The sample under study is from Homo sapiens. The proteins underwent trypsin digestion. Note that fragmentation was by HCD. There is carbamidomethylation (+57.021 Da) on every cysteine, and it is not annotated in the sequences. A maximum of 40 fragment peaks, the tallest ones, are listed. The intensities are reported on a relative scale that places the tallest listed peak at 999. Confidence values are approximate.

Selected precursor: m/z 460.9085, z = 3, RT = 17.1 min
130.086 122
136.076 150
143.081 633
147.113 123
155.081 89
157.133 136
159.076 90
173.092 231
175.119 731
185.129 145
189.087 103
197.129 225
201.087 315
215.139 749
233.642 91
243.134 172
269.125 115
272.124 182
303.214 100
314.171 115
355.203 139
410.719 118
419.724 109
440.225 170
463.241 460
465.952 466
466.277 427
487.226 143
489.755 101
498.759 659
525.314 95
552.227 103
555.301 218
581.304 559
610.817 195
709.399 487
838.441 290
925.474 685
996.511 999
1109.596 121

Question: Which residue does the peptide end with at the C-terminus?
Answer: That is arginine (R).

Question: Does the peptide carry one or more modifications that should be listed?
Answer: No, none to report.

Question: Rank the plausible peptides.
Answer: AAEIASEKDYKR (almost certain, 99%)

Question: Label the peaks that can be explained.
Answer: 136.076 imm(Y); 143.081 b2; 157.133 internal IA-CO; 159.076 internal AS; 173.092 internal AE-CO; 175.119 y1; 185.129 internal IA; 201.087 internal AE; 215.139 internal EI-CO; 233.642 y3 2+; 243.134 internal EI; 272.124 b3; 303.214 y2; 314.171 internal AEI; 355.203 y5 2+; 410.719 y6-H2O 2+; 419.724 y6 2+; 463.241 y7 2+; 466.277 y3; 489.755 y8-H2O 2+; 498.759 y8 2+; 555.301 y9 2+; 581.304 y4; 610.817 y10-H2O 2+; 709.399 y5; 838.441 y6; 925.474 y7; 996.511 y8; 1109.596 y9

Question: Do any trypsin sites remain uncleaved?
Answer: Yes; the enzyme missed 2, after K8 and K11.

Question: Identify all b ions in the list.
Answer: b2 and b3.

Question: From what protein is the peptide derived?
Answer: Nebulette (NEBL, O76041), residues 477 to 488.

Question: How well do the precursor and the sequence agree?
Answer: theoretical_mz=460.9088; error=-0.6 ppm.